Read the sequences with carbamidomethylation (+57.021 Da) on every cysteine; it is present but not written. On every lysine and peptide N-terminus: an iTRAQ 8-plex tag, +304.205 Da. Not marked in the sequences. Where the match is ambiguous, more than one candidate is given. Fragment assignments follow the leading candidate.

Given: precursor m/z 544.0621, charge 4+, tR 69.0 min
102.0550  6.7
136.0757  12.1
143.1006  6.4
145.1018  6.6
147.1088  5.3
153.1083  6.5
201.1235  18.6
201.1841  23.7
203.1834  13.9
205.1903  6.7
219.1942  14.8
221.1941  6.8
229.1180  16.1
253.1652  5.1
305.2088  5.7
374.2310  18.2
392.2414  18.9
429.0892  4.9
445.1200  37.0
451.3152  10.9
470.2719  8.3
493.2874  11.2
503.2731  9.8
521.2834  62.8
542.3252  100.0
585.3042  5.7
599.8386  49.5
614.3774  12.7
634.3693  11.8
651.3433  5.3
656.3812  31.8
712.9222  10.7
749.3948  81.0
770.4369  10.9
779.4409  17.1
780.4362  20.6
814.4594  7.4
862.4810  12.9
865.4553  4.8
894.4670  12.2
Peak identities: 542.3252 (y6²⁺), 749.3948 (b4), 521.2834 (b2), 599.8386 (y7²⁺), 656.3812 (y8²⁺), 780.4362 (b11²⁺), 392.2414 (b1), 201.1235 (LD-CO internal), 229.1180 (LD internal), 862.4810 (b5), 614.3774 (y2), 136.0757 (immonium Y), 634.3693 (b3), 493.2874 (a2), 770.4369 (y10²⁺), 451.3152 (y1), 712.9222 (y9²⁺), 503.2731 (b2-H2O), 470.2719 (IRAE internal), 814.4594 (y4), 102.0550 (immonium E), 305.2088 (whole tag)
Putative IDs:
1. SELDLLDIRAEYK | 99%
Modified residues: only the fixed ones
Monoisotopic mass: 2172.2252 Da
Precursor mass error: -2.7 ppm
Matched intensity: 73%
Backbone bonds with an ion: 10 of 12
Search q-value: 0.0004
Observed mass: 2172.219 Da
Residues whose order the peaks leave open: I8-R9, A10-E11

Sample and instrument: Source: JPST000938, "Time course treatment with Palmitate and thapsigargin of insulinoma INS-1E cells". organism=Rattus rattus. Sample conditions: material: INS-1E insulinoma cells; strain: INS-1E. The digest was prepared with trypsin. Data were collected with HCD fragmentation on LTQ Orbitrap Velos.